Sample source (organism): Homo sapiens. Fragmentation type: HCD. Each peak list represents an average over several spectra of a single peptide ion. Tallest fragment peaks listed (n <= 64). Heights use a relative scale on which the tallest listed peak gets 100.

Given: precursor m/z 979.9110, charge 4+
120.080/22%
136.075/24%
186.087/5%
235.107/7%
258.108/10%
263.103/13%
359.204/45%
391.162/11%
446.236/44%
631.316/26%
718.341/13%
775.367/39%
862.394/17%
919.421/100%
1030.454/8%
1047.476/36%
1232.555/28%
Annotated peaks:
359.204	y3
446.236	y4
631.316	y6
718.341	y7
775.367	y8
862.394	y9
919.421	y10
1047.476	y11
1232.555	y13
263.103	b2
391.162	b3
1030.454	y11-17
235.107	a2
186.087	GQ internal
258.108	QE internal
120.080	F immonium
136.075	Y immonium
Matches: {"FDQEGSSTGQSSSHGQHGSGSSQSSSYGQQGSGSGQSPSR": 0.90}
Elemental formula: C152H230N54O69; Intensity explained: 100%; Bond coverage: 11 of 39; Protein's organism: Homo sapiens